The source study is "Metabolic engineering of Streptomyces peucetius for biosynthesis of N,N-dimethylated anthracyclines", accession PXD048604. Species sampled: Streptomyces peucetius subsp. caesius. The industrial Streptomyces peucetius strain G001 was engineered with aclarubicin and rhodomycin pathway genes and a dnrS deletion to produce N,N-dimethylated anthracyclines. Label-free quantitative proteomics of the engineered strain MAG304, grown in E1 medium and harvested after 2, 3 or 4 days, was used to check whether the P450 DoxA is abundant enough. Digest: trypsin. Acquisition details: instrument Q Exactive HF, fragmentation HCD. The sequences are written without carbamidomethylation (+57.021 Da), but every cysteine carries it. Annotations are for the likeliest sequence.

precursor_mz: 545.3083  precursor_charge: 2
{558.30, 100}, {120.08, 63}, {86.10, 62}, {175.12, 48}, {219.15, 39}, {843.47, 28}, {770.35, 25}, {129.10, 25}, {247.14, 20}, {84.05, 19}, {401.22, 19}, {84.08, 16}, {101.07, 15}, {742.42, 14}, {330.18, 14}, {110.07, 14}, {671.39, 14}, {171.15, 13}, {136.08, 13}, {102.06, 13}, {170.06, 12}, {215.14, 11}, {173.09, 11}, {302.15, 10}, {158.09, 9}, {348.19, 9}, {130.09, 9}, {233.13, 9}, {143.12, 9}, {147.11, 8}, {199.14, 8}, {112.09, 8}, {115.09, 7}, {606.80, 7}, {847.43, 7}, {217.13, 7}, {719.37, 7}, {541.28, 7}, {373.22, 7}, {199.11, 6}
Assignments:
175.12,y1
558.30,y6
671.39,y7
742.42,y8
843.47,y9
247.14,b2
348.19,b3
158.09,y1-NH3
541.28,y6-NH3
330.18,b3-H2O
401.22,b4-H2O
219.15,a2
173.09,internal TA
86.10,immonium L/I
112.09,immonium R-NH3
120.08,immonium F
Candidates, best first: {"VFTAIPSAGAR": "99%"}
Modified residues: none
Monoisotopic mass: 1088.5978 Da
Mass error: +3.9 ppm
Backbone bonds with an ion: 5 of 10
Precursor neutral mass: 1088.602 Da
Order not shown by the fragments: V1-F2, P6-A10